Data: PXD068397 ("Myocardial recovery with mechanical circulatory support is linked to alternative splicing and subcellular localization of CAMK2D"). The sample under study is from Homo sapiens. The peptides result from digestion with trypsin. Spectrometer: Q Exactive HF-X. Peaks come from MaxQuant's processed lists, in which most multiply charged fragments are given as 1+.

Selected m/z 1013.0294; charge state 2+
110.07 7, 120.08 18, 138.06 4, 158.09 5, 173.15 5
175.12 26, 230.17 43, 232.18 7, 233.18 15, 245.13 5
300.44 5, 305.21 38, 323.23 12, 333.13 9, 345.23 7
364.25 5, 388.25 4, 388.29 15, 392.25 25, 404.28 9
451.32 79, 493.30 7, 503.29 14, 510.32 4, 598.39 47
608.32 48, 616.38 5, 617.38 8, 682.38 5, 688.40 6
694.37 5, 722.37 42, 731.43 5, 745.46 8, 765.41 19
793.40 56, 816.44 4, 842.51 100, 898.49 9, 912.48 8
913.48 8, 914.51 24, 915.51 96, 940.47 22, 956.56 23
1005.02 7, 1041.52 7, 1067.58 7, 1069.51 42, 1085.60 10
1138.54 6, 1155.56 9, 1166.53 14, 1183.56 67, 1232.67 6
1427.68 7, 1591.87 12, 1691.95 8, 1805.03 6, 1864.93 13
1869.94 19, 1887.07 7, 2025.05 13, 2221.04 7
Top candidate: [TMTpro]-STDNAFENPFFK[TMTpro] (prob. 0.99)
Mods: a TMTpro tag on the N-terminus and a TMTpro tag on K12
Elemental formula: C81[13C]14H139N17[15N]4O27
Theoretical neutral mass: 2024.0500 Da
Precursor mass error: -2.9 ppm
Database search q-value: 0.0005
From protein: Disabled homolog 2 (DAB2, P98082)
Protein's organism: Homo sapiens
Marked peaks: {"y4": 842.51, "y1": 451.32, "b8": 1183.56, "b5": 793.40, "b3": 608.32, "y2": 598.39, "b7": 1069.51, "b4": 722.37, "tag ion": 305.21, "b1": 392.25, "y5": 956.56, "b6": 940.47, "a5": 765.41, "immonium F": 120.08, "b8-NH3": 1166.53, "prec": 2025.05, "y6": 1085.60, "a8": 1155.56, "a6 isotope": 913.48, "y3": 745.46, "a6": 912.48, "a7": 1041.52, "y6-H2O": 1067.58, "b10": 1427.68, "b2": 493.30, "y7": 1232.67, "PF internal": 245.13, "a4": 694.37, "a1": 364.25}